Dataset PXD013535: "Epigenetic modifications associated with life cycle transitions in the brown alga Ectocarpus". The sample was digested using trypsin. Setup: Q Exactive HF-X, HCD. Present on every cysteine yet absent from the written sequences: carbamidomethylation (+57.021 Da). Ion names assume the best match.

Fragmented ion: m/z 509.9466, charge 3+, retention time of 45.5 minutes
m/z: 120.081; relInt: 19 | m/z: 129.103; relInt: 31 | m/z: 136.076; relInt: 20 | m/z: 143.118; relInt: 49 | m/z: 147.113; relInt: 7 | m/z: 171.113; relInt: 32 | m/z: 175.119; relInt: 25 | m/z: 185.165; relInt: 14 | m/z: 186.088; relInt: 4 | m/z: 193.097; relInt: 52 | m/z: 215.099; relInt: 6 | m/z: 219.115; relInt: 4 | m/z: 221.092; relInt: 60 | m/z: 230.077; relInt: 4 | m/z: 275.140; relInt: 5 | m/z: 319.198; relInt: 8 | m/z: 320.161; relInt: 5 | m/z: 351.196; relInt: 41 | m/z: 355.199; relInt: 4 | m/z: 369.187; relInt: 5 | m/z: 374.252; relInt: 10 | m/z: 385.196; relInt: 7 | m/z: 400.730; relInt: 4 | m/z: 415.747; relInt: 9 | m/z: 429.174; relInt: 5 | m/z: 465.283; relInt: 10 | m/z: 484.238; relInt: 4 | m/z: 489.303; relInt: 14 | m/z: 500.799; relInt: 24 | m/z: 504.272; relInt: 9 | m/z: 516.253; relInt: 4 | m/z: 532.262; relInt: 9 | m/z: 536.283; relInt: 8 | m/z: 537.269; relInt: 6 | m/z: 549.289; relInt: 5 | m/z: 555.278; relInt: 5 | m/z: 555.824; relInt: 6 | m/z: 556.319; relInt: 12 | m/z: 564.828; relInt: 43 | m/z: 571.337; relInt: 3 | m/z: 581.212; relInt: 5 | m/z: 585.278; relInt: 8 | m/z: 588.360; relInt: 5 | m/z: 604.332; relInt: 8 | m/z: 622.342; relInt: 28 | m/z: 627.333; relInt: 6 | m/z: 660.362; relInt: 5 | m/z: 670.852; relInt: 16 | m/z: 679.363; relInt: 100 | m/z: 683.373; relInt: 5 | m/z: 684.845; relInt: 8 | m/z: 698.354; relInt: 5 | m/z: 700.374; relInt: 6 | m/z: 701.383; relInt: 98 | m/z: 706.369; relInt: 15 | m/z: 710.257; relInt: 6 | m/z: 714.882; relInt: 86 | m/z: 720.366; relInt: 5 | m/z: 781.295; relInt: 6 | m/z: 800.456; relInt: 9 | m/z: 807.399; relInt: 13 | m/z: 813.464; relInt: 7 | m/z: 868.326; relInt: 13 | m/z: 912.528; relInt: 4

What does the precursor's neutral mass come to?
1526.818 Da, from (m/z − 1.00728) × 3.

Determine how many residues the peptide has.
The peptide is 14 residues long.

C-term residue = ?
Arginine (R).

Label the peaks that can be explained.
y1 +R = 175.12, y5 = 588.36, y7(2+) +LE = 415.75, y8(2+) +V = 465.28, y9(2+) +A = 500.80, y10(2+) +Q = 564.83, y11(2+) +D = 622.34, y12(2+) +N = 679.36, y13(2+) +A = 714.88, b2 +VA = 171.11, b7 = 698.35, y5-NH3 = 571.34, y6-NH3 = 700.37, y7-NH3 = 813.46, y8-NH3 = 912.53, y10-H2O(2+) = 555.82, y10-NH3(2+) = 556.32, y12-NH3(2+) = 670.85, y13-NH3(2+) = 706.37, a2 = 143.12, precursor-NH3(3+) = 504.27, internal AN = 186.09, internal ND = 230.08, internal ANDQ = 429.17

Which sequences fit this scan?
VANDQAVLESIGRR, probability 0.99

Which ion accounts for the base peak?
Assignment for m/z 679.363: y12(2+), i.e. the last 12 residues (NDQAVLESIGRR), charge 2+.

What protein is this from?
Thylakoid lumen 15.0 kDa protein (oec?, D8LD75), residues 256 to 269.